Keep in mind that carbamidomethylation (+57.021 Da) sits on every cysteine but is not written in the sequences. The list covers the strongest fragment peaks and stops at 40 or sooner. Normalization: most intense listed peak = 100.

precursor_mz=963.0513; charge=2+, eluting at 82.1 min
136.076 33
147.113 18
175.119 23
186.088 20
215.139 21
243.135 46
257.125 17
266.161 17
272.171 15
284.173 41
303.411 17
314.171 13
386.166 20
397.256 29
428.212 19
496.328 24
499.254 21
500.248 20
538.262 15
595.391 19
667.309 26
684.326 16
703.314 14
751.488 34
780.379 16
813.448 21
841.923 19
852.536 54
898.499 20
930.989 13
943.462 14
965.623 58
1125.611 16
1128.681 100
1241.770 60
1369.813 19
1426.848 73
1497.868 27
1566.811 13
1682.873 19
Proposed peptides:
1. IEANAGQLYLTGVVVLHK, 99%
Chemical formula: C88H145N23O25; Calculated mass: 1924.0782 Da; Precursor mass error: +5.1 ppm; Cleavages seen: 15 of 17; Protein match: U4/U6 small nuclear ribonucleoprotein Prp3 (PRPF3, O43395); Residues: 560-577
Interpreted peaks:
immonium Y: 136.076
y(1): 147.113
int(AN): 186.088
a(2): 215.139
b(2): 243.135
int(ANA): 257.125
y(2)-18: 266.161
y(2): 284.173
b(3): 314.171
int(EANA): 386.166
y(3): 397.256
b(4): 428.212
y(4): 496.328
b(5): 499.254
b(6)-18: 538.262
y(5): 595.391
b(7)-17: 667.309
b(7): 684.326
y(7): 751.488
b(8)-17: 780.379
y(8): 852.536
b(9)-17: 943.462
y(9): 965.623
y(10): 1128.681
y(11): 1241.770
y(12): 1369.813
y(13): 1426.848
y(14): 1497.868

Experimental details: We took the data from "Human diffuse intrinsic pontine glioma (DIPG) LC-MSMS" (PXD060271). The sample comes from Homo sapiens. Experimental condition: material: cells; extract: anti-Flag immunoprecipitation. The protease here was trypsin. Instrument: Q Exactive HF, HCD.